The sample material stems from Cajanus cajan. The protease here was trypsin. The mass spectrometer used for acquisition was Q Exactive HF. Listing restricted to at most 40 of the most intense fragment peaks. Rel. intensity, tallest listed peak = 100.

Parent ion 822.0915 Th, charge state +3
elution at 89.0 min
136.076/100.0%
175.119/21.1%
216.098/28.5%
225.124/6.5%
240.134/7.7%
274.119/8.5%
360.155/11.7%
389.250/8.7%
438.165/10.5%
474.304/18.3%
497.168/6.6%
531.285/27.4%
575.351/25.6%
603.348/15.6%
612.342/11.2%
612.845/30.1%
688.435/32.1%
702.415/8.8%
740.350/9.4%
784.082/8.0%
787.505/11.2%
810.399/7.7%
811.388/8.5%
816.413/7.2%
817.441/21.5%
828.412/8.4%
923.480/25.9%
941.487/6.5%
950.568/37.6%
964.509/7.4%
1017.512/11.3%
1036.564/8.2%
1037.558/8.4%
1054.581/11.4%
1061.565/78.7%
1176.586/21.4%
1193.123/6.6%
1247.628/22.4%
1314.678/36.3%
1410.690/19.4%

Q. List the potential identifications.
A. QKEEELALLYADPFDVEAQKK (secure)

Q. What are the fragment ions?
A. 136.076 -> Y immonium; 240.134 -> b2-NH3; 360.155 -> int(DPF); 474.304 -> y4; 531.285 -> y9²⁺; 603.348 -> y5; 702.415 -> y6; 740.350 -> b6-NH3; 810.399 -> b7-H2O; 811.388 -> b7-NH3; 816.413 -> precursor-NH3³⁺; 817.441 -> y7; 828.412 -> b7; 923.480 -> b8-H2O; 941.487 -> b8; 964.509 -> y8; 1036.564 -> b9-H2O; 1037.558 -> b9-NH3; 1054.581 -> b9; 1061.565 -> y9; 1176.586 -> y10; 1247.628 -> y11; 1410.690 -> y12